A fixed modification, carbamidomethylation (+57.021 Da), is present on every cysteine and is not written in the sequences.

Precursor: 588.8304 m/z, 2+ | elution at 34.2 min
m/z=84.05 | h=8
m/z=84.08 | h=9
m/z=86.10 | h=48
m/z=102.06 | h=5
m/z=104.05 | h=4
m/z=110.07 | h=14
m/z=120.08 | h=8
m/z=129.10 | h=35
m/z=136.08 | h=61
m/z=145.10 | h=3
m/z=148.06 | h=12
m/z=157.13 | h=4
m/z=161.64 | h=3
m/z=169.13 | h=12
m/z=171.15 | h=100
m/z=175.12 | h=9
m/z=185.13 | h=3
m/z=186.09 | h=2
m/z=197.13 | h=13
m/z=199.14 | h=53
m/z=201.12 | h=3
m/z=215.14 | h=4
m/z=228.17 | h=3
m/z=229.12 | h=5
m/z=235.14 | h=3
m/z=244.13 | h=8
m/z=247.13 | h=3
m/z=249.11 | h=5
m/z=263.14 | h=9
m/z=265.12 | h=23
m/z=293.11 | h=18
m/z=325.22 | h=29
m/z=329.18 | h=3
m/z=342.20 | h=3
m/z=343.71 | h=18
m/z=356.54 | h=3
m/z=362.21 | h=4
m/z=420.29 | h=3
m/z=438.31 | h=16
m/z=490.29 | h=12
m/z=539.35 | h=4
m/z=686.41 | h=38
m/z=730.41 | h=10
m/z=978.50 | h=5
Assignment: VVYEPVKITE - 0.99
Modified residues: none | Formula: C55H89N11O17 | Source protein: NADH-quinone oxidoreductase subunit C (nuoC, Q9A6X2) | Residues: 164-173 | Protein's organism: Caulobacter vibrioides | Precursor neutral mass: 1175.646 Da | Termini: one end was not made by the enzyme | Stretches of unproven order: P5-V6, K7-I8
Labelled peaks: immonium E-H2O = 84.05; immonium K-NH3 = 84.08; immonium L/I = 86.10; immonium E = 102.06; immonium Y = 136.08; y(1) = 148.06; PV-CO internal = 169.13; a(2) = 171.15; PV internal = 197.13; b(2) = 199.14; IT internal = 215.14; VK internal = 228.17; VY-CO internal = 235.14; y(2) = 249.11; VY internal = 263.14; YE-CO internal = 265.12; YE internal = 293.11; PVK internal = 325.22; y(6)^2+ = 343.71; b(3) = 362.21; PVKI internal = 438.31; y(4) = 490.29; PVKIT internal = 539.35; y(6) = 686.41; y(8) = 978.50

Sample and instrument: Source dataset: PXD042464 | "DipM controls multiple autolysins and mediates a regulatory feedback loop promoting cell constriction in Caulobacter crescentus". Material from Caulobacter vibrioides was analysed. Experimental condition: strain: NA1000 derivative; material: cells; extract: anti-FLAG co-immunoprecipitation after formaldehyde crosslinking. Digest: trypsin. The fragmentation method was HCD, and the measurements were made on Q Exactive Plus.